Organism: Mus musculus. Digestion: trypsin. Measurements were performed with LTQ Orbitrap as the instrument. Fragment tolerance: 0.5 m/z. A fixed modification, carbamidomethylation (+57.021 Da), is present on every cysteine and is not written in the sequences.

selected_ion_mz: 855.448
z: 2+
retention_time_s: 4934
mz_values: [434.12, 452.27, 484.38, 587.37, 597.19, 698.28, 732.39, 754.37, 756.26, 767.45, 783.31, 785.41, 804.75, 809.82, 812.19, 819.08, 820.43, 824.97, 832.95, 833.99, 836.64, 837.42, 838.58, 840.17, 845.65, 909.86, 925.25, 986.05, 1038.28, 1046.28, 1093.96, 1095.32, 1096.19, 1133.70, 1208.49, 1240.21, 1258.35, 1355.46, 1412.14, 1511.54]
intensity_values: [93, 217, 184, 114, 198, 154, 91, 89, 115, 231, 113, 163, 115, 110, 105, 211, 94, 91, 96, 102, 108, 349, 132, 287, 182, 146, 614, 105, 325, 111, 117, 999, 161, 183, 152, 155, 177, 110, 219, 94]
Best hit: TPVGFIGLGNMGNPMAK[+6.0201] - 99%
Mods: a heavy SILAC label on K17
Calculated monoisotopic mass: 1708.8736 Da
Intensity explained: 49%
Backbone bonds with an ion: 8 of 16
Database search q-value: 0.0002
Protein match: 3-hydroxyisobutyrate dehydrogenase, mitochondrial (Hibadh, Q99L13)
Organism: Mus musculus
Residues the ladder does not order: V3-F5, G9-N10, M11-N13, P14-K17
Peak identities: y4 (452.27), y7 (754.37), y9 (925.25), y10 (1038.28), y11 (1095.32), y12 (1208.49), y15 (1511.54), y15^2 (756.26), y16^2 (804.75), b8 (785.41), b13 (1258.35), y4-H2O (434.12), b6-H2O (597.19), y13 or b14 (1355.46), y11 isotope (1096.19)